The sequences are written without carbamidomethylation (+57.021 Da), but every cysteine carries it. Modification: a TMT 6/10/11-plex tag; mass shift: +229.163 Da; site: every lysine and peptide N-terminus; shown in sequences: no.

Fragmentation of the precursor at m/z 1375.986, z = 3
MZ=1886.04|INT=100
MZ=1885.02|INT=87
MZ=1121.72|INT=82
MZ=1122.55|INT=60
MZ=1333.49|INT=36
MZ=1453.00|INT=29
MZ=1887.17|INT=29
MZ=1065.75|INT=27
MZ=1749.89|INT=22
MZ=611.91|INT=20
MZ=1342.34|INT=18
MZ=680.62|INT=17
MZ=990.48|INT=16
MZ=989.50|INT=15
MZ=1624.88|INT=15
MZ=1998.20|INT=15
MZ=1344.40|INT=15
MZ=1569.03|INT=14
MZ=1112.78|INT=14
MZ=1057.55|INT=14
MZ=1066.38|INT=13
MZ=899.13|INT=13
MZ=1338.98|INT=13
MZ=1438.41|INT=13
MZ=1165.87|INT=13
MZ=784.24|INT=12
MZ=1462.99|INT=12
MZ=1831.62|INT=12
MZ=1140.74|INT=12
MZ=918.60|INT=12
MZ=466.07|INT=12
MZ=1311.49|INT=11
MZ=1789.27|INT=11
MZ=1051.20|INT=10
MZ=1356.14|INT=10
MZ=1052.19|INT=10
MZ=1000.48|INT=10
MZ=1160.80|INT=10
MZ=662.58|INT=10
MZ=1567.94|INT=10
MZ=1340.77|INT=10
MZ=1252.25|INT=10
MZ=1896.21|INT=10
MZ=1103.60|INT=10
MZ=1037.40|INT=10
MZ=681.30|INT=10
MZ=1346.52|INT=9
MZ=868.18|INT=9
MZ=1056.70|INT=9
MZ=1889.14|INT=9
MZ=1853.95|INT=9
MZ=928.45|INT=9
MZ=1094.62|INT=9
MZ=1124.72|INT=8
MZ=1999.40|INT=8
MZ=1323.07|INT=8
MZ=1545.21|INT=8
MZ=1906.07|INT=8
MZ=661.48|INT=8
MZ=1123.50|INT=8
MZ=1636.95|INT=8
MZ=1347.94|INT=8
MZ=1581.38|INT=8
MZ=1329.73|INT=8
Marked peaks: 989.50 y(8); 1624.88 y(13); 1885.02 y(15) +PY; 1165.87 y(20)++; 680.62 b(4); 1453.00 b(11); 1567.94 b(12) +D; 899.13 b(14)++ +QT; 1998.20 b(17) +GSG; 1333.49 b(22)++; 1329.73 y(11)-NH3; 662.58 b(4)-H2O; 1112.78 b(19)-H2O++; 1121.72 b(19)++ or b(8)-H2O; 1886.04 y(15) isotope; 1999.40 b(17) isotope
What it could be:
* HLEAPFSQTVIDQTGSGMIPYYDEDLSCLYFGSR | probable, 90%
Mods: only the fixed ones; Chemical formula: C181[13C]4H274N43[15N]O59S2; Bonds covered: 9 of 33; Neutral mass: 4124.936 Da; Stretches of unproven order: H1-A4, P5-I11, Q13-T14, G15-G17, M18-I19, P20-Y21, D23-L26, S27-R34

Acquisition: The sample comes from Paratrimastix pyriformis. The study maps the subcellular proteome of the free-living anaerobic flagellate Paratrimastix pyriformis, which has reduced mitochondria, using LOPIT. Differential centrifugation fractions were TMT-labelled, pooled into one multiplex and split into high-pH reversed-phase fractions, to assign proteins to organelles including those of one-carbon folate metabolism. Experimental condition: material: cells; tmt channels: differential centrifugation subcellular fractions (LOPIT). Proteolysis: trypsin. For these measurements the instrument was Orbitrap Fusion and fragmentation was done by CID. Fragment masses are of low resolution, good to about 0.5 m/z.